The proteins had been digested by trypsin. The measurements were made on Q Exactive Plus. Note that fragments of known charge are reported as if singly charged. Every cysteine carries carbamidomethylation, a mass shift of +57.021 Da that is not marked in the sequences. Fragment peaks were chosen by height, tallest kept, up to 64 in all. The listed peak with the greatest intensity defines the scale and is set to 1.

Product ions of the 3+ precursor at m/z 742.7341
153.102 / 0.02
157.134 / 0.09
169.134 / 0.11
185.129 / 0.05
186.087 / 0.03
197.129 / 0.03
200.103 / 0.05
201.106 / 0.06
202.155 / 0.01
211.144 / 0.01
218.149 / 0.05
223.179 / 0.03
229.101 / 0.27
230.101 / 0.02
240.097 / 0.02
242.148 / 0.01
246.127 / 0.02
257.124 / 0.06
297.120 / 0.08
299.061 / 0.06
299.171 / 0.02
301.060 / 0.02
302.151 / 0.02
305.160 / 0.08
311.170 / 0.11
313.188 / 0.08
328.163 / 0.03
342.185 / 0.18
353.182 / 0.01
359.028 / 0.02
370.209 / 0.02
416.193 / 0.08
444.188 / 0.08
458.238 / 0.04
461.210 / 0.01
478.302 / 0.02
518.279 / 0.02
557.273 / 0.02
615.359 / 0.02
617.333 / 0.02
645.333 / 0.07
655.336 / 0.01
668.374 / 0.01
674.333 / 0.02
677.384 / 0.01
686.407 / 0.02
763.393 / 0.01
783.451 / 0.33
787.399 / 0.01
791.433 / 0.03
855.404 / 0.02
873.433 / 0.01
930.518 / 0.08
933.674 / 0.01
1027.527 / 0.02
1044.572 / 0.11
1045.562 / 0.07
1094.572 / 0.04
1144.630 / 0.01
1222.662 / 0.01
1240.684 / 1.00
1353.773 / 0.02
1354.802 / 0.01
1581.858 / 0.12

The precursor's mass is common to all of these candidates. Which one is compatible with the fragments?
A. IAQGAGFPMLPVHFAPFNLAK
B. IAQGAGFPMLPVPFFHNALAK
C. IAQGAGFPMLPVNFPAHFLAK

C, which is IAQGAGFPMLPVNFPAHFLAK. Ion types: b and y; matched: 12 for A, 12 for B and 17 for C.

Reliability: 0.99
Assignments: y11 1240.684, y7 783.451, int. PM 229.101, int. PML 342.185, y14 1581.858, int. PVN 311.170, y9 1044.572, int. PV-CO 169.134, a2 157.134, b3 313.188, y8 930.518, b7 645.333, int. AQG 257.124, int. PM-CO 201.106, int. AQ 200.103, y2 218.149, b2 185.129, int. PVNF 458.238, y14 2+ 791.433, int. PV 197.129, int. QG 186.087, int. AQGA 328.163, y6 686.407, int. GFP 302.151, y5 615.359, y12 1353.773, y4 478.302, b4 370.209, y9-NH3 1027.527, y12 2+ 677.384, b4-NH3 353.182, b9 873.433, int. LP 211.144